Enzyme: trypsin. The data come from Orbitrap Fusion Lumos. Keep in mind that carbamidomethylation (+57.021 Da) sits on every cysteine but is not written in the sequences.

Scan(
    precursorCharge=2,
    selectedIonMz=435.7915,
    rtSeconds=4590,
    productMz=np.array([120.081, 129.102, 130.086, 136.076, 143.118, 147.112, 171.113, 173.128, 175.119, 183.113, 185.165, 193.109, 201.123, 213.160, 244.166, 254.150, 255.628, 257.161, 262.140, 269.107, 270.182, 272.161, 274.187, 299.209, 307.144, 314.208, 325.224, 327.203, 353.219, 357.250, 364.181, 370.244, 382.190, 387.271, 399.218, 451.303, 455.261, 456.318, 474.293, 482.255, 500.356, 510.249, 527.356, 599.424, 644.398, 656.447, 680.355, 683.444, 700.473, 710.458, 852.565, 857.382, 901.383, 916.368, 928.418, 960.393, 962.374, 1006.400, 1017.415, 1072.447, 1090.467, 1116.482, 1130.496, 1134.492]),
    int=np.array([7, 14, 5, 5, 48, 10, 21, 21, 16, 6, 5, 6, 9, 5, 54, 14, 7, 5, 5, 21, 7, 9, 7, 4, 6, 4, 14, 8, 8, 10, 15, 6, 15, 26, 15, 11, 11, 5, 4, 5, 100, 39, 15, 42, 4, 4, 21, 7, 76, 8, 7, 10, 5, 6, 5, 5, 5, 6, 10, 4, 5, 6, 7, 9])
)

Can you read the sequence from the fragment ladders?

Since the precursor at m/z 435.7915 has charge 2+, its neutral mass is 869.568 Da.

y series, C-terminal end first, starting from the mass of water plus a proton (19.018):
y1 175.119: +156.101 = R
y2 274.187: +99.068 = V
y3 387.271: +113.084 = L/I
y4 500.356: +113.085 = L/I
y5 599.424: +99.068 = V
y6 700.473: +101.049 = T
From the final y ion to the whole peptide (MH+): 170.10 = a gap that fits A + V, or G + L/I (order open)

The b ions, taken from the N-terminus, build up from a proton (1.007):
b2 171.113: +170.106 = a gap that fits A + V, or G + L/I (order open)
b3 272.161: +101.048 = T

Together the steps give <170.106>TVLLVR, with each open stretch written as its mass. L is written for L/I.

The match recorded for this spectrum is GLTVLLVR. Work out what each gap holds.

170.106: GL, 170.106 by calculation
Calculated mass 869.570 Da; observed 869.568 Da.

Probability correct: 0.99
Ion assignments: 500.356 (y4), 700.473 (y6), 244.166 (a3), 143.118 (a2), 599.424 (y5), 387.271 (y3), 171.113 (b2), 173.128 (int(TV-CO)), 175.119 (y1), 254.150 (b3-H2O), 272.161 (b3), 201.123 (int(TV)), 353.219 (b4-H2O), 274.187 (y2), 683.444 (y6-NH3), 370.244 (y3-NH3), 183.113 (int(TV-H2O)), 257.161 (y2-NH3), 213.160 (int(VL)), 185.165 (int(VL-CO)), 314.208 (int(LTV))
Likely also present: HMLQLGVAVIPK (3+, m/z 435.93): 147.112 (y1), 269.107 (b2), 357.250 (y3), 382.190 (b3), 456.318 (y4), 510.249 (b4), 527.356 (y5), 680.355 (b6)